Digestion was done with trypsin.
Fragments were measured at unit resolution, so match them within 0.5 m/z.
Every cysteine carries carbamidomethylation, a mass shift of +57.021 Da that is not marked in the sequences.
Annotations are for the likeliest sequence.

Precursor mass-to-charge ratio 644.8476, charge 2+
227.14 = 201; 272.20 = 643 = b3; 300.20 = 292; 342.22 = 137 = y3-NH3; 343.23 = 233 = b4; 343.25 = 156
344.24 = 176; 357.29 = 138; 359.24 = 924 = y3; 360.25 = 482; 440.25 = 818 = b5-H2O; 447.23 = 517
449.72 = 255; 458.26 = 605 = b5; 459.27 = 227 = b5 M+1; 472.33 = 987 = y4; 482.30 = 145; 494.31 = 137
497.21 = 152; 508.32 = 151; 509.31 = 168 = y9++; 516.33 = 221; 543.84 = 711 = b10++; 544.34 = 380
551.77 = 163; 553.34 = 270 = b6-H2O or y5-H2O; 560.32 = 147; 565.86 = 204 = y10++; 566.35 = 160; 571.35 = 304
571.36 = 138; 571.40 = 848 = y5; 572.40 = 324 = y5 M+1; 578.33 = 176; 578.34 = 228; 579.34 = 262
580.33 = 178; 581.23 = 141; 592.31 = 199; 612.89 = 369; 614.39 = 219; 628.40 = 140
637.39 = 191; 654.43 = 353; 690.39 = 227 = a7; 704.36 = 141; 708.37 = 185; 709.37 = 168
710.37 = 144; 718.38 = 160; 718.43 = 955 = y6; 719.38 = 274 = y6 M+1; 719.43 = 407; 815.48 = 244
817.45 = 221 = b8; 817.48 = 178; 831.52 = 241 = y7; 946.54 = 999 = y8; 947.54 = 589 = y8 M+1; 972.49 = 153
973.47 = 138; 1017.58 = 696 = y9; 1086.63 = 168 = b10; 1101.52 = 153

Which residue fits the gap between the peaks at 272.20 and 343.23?
A gap of 71.03 fits alanine (A), residue mass 71.04.

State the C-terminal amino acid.
Serine (S).

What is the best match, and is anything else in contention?
* TGLADLM(ox)VLRPS, 0.99